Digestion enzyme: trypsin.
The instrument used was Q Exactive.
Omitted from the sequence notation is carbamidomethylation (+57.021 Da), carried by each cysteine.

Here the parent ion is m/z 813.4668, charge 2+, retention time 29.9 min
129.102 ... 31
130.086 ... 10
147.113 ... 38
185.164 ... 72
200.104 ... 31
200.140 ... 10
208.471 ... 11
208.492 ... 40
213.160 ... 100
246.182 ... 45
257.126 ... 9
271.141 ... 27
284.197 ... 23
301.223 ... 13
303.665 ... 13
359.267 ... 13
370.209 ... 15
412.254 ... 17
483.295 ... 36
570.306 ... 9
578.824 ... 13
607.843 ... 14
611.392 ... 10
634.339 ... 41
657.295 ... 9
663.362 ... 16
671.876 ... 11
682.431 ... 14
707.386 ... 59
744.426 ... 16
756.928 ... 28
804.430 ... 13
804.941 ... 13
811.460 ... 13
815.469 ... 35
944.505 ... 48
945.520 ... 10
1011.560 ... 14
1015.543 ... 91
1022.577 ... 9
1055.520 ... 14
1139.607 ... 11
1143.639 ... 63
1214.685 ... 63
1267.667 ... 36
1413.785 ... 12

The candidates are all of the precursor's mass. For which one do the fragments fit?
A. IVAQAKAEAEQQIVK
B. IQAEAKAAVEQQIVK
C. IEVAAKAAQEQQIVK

Answer: A

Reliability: 0.99
Marked peaks: 147.11: y1+; 246.18: y2+; 359.27: y3+; 744.43: y6+; 815.47: y7+; 944.51: y8+; 1015.54: y9+; 1143.64: y10+; 1214.69: y11+; 607.84: y11++; 671.88: y12++; 1413.79: y13+; 707.39: y13++; 756.93: y14++; 213.16: b2+; 284.20: b3+; 412.25: b4+; 483.30: b5+; 611.39: b6+; 682.43: b7+; 811.46: b8+; 1011.56: b10+; 1139.61: b11+; 570.31: b11++; 1267.67: b12+; 634.34: b12++; 129.10: y1-H2O+; 130.09: y1-NH3+; 663.36: y12-NH3++; 185.16: a2+; 804.94: precursor-NH3++; 200.10: AQ internal; 200.14: AK internal; 257.13: QQ internal; 271.14: AQA internal; 370.21: QQI internal